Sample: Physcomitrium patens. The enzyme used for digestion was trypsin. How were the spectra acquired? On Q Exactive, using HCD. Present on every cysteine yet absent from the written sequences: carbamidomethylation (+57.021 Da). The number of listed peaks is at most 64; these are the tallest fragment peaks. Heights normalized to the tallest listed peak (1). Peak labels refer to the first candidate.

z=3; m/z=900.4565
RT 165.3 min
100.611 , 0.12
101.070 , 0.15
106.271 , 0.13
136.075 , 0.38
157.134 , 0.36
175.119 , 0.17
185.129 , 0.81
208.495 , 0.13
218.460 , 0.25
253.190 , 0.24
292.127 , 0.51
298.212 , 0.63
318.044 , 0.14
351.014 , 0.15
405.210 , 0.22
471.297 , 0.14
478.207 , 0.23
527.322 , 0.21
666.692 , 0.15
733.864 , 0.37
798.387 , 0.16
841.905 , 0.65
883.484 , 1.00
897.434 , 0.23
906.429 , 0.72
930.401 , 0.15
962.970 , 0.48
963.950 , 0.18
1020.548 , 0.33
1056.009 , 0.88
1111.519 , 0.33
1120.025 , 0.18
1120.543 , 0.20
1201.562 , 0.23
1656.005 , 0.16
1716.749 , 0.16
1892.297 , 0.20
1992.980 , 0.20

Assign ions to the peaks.
| m/z | ion |
|---|---|
| 175.119 | y1 +R |
| 527.322 | y5 |
| 883.484 | y8 +PCV |
| 1020.548 | y9 +H |
| 733.864 | y13++ |
| 798.387 | y14++ +E |
| 841.905 | y15++ +S |
| 906.429 | y16++ +E |
| 962.970 | y17++ +I |
| 1056.009 | y18++ +W |
| 1120.025 | y19++ +Q |
| 1201.562 | y20++ +Y |
| 185.129 | b2 +AI |
| 298.212 | b3 +I |
| 897.434 | y16-H2O++ |
| 1111.519 | y19-NH3++ |
| 157.134 | a2 |
| 292.127 | int YQ |
| 405.210 | int IYQ |
| 478.207 | int YQW |
| 101.070 | immonium Q |
| 136.075 | immonium Y |

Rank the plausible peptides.
AIIYQWIESEGQNFHPCVGPVVR
Conf.: confident, 99%

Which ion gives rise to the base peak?
mz=883.484; ion=y8; description=the last 8 residues (PCVGPVVR), charge 1+

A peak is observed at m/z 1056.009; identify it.
For m/z 1056.009, the assignment is y18++: the last 18 residues (WIESEGQNFHPCVGPVVR), charge 2+.

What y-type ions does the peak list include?
y1, y5, y8, y9, y13, y14, y15, y16, y17, y18, y19 and y20.

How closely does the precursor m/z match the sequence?
The calculated m/z comes out at 900.4515, for an error of +5.6 ppm.